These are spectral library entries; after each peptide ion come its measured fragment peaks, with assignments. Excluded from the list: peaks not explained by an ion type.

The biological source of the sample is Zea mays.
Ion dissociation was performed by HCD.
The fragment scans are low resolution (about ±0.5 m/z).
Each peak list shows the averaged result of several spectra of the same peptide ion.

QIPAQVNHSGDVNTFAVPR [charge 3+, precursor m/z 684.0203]
214.25 / 50% "a2"
242.22 / 9% "b2"
272.25 / 17% "y2"
371.34 / 7% "y3"
442.38 / 17% "y4"
589.44 / 17% "y5"
619.43 / 4% "b6-H2O"
690.48 / 12% "y6"
707.57 / 7% "y13²⁺"
757.13 / 6% "y14²⁺"
804.58 / 14% "y7"
805.56 / 5% "y7+i"
812.38 / 11% "y15-NH3²⁺ or y15-H2O²⁺"
820.97 / 4% "y15²⁺"
856.74 / 10% "y16²⁺"
905.21 / 100% "y17²⁺"
1018.62 / 3% "y9"
1075.64 / 17% "y10"
1162.65 / 24% "y11"
1163.63 / 11% "y11+i"
1299.69 / 11% "y12"
1300.72 / 6% "y12+i"
1413.78 / 11% "y13"
1414.76 / 7% "y13+i"
1512.86 / 4% "y14"
Confidence: 0.99

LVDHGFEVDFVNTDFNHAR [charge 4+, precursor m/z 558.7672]
175.14 / 32% "y1"
246.20 / 25% "y2"
380.42 / 18% "y6²⁺"
383.33 / 20% "y3"
437.30 / 13% "a4"
465.30 / 11% "b4"
487.97 / 60% "y8²⁺"
497.35 / 34% "y4"
498.33 / 12% "y4+i"
522.38 / 16% "b5"
537.48 / 37% "y9²⁺"
641.47 / 16% "a6"
644.43 / 69% "y5"
645.45 / 26% "y5+i"
668.54 / 23% "y11²⁺"
669.45 / 34% "b6"
670.45 / 12% "b6+i"
759.47 / 68% "y6"
760.50 / 39% "y6+i"
770.47 / 14% "a7"
798.50 / 100% "b7"
799.47 / 40% "b7+i"
860.48 / 53% "y7"
861.48 / 26% "y7+i"
897.51 / 17% "b8"
957.49 / 33% "y8-NH3"
958.51 / 14% "y8-NH3+i"
974.51 / 96% "y8"
975.51 / 38% "y8+i"
1012.57 / 52% "b9"
1013.58 / 28% "b9+i"
1073.59 / 17% "y9"
1159.59 / 15% "b10"
Confidence: 0.99